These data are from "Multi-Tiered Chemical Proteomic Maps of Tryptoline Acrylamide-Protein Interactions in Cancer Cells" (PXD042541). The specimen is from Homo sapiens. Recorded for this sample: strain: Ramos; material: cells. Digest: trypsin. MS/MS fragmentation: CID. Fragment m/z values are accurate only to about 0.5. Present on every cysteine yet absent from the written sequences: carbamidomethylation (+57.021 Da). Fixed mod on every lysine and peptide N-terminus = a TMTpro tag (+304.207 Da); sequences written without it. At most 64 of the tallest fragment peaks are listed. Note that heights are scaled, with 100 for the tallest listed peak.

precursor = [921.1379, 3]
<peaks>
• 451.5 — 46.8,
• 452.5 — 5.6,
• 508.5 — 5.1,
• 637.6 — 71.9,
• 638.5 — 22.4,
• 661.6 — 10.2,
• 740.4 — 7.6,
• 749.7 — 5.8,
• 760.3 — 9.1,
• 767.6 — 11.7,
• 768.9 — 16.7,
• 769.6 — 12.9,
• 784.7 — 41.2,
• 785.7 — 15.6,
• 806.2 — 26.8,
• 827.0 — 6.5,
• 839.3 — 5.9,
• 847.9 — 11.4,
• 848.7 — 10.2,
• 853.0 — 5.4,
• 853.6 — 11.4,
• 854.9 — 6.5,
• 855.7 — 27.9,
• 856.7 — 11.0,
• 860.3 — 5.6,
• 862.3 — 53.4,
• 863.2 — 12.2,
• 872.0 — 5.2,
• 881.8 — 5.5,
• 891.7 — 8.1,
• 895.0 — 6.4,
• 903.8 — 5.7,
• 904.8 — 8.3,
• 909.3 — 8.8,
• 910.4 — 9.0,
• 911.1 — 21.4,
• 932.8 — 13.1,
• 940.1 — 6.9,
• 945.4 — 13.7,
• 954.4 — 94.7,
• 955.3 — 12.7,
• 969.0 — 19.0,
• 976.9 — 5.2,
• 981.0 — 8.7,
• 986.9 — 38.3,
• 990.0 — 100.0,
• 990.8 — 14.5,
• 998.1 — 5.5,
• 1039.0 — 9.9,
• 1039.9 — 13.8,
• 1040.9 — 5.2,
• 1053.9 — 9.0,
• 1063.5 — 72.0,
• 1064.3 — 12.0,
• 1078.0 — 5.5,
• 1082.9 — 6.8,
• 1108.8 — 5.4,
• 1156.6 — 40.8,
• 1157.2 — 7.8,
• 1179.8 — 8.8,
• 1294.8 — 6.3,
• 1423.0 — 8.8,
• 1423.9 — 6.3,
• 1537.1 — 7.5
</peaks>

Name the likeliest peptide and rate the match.
1. TLTDEDEADQGGWLAAFWK (0.99)

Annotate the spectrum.
b16++ 990.0
b15++ 954.4
b17++ 1063.5
y2 637.6
b13++ 862.3
y1 451.5
y3 784.7
y4 855.7
y2 M+1 638.5
b12++ 768.9
y3 M+1 785.7
y6 1039.9
b15-H2O++ 945.4
y3-NH3 767.6
y4 M+1 856.7
b12-H2O++ 760.3
b8 1179.8
b11++ 740.4
b9 1294.8
y1 M+1 452.5
b7 1108.8
b13-H2O++ 853.0
y6 M+1 1040.9

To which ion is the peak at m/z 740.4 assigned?
mz=740.4; ion=b11++; description=the first 11 residues (TLTDEDEADQG), charge 2+

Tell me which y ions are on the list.
y1, y2, y3, y4 and y6.

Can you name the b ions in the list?
b7, b8, b9, b11, b12, b13, b15, b16 and b17.